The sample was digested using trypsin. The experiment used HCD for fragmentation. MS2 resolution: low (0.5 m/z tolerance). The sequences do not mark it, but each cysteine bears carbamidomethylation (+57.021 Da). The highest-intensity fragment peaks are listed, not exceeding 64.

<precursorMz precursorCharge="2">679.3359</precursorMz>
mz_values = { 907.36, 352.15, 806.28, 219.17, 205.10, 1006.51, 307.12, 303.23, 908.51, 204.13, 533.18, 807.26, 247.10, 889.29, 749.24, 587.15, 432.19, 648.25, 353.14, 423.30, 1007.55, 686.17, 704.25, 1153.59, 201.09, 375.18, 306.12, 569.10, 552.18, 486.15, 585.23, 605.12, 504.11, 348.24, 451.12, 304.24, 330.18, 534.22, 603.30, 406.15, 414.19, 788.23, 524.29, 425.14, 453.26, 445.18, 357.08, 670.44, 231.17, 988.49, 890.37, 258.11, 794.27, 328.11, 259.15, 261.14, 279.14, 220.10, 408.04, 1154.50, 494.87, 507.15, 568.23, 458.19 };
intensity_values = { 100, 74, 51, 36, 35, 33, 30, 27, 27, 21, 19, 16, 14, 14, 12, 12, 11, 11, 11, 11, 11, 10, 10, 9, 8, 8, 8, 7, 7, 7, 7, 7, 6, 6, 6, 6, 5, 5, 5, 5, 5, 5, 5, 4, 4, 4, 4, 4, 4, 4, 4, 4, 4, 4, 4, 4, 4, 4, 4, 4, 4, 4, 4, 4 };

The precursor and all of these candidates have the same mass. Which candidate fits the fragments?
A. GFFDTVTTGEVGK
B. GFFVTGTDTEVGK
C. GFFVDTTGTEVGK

B, which is GFFVTGTDTEVGK. Matched b and y ions stand at 10 for A, 16 for B and 12 for C.

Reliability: 99%
Fragment assignments: 204.13: y2, 303.23: y3, 432.19: y4, 533.18: y5, 648.25: y6, 749.24: y7, 375.18: y7²⁺, 806.28: y8, 907.36: y9, 1006.51: y10, 1153.59: y11, 205.10: b2, 352.15: b3, 451.12: b4, 552.18: b5, 1154.50: b11, 414.19: y4-H2O, 988.49: y10-H2O, 423.30: a4, 524.29: a5, 670.44: precursor-H2O²⁺, 353.14: b3 M+1, 807.26: y8 M+1, 908.51: y9 M+1, 1007.55: y10 M+1